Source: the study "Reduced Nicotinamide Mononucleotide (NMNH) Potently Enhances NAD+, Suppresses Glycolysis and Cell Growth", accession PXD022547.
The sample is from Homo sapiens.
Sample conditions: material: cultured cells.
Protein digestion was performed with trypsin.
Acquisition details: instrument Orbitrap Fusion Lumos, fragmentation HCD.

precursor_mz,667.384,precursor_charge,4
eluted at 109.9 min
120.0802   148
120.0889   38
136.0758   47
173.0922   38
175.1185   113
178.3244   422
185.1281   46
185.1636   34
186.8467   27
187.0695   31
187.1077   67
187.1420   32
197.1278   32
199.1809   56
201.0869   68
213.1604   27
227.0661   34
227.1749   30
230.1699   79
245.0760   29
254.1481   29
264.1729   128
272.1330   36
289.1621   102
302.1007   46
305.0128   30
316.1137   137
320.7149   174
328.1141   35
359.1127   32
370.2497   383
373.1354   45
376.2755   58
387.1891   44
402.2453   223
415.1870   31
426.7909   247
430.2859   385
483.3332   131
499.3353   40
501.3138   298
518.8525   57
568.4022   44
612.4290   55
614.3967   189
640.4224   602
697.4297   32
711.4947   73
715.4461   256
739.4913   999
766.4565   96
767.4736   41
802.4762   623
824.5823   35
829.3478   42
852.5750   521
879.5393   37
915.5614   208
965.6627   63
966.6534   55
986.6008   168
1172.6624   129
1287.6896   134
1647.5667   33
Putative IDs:
1. (+229.16)-K(+72.02)PLVIIAEDVDGEALSTLVLNR	moderate
Precursor neutral mass: 2665.507 Da
Peak annotations:
m/z 175.1185: y1+
m/z 289.1621: y2+
m/z 402.2453: y3+
m/z 501.3138: y4+
m/z 614.3967: y5+
m/z 715.4461: y6+
m/z 802.4762: y7+
m/z 915.5614: y8+
m/z 986.6008: y9+
m/z 1172.6624: y11+
m/z 1287.6896: y12+
m/z 430.2859: b1+
m/z 264.1729: b2++
m/z 640.4224: b3+
m/z 320.7149: b3++
m/z 739.4913: b4+
m/z 370.2497: b4++
m/z 852.5750: b5+
m/z 426.7909: b5++
m/z 965.6627: b6+
m/z 483.3332: b6++
m/z 518.8525: b7++
m/z 272.1330: y2-NH3+
m/z 697.4297: y6-H2O+
m/z 612.4290: a3+
m/z 711.4947: a4+
m/z 824.5823: a5+
m/z 173.0922: int. AE-CO
m/z 185.1281: int. IA
m/z 185.1636: int. LV-CO
m/z 187.0695: int. GE
m/z 199.1809: int. II-CO
m/z 201.0869: int. AE
m/z 213.1604: int. LV
m/z 227.0661: int. ED-H2O
m/z 227.1749: int. II
m/z 245.0760: int. ED
m/z 302.1007: int. DGE
m/z 316.1137: int. AED
m/z 373.1354: int. DGEA
m/z 230.1699: cleaved tag